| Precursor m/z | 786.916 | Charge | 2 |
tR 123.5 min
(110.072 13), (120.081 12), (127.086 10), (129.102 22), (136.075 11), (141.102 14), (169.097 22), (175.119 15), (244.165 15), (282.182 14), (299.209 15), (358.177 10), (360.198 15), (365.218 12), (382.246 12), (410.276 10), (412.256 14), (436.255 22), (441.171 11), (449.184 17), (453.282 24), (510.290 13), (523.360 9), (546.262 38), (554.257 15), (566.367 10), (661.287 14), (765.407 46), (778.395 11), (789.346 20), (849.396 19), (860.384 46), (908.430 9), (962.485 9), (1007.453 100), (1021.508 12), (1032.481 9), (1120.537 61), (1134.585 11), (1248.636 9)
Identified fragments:
120.08: Imm-F
175.12: y1
360.20: y3
436.26: b4-NH3
453.28: b4
546.26: y5
566.37: b5
661.29: y6
778.40: parent-NH3++
789.35: y7
860.38: y8
1007.45: y9
1120.54: y10
1248.64: y11
Assignment: [+43.0058]-APLKIFAQDGEGQR [very likely]
Monoisotopic mass: 1571.8056 Da
Source protein: Filamin-B (FLNB, O75369)
Position in protein: 678-691
Residues whose order the peaks leave open: A1-L3, G10-E11, G12-Q13

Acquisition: Origin (species): Homo sapiens. The sample: strain: LoVo. The proteins had been digested by trypsin. Which fragmentation method? HCD.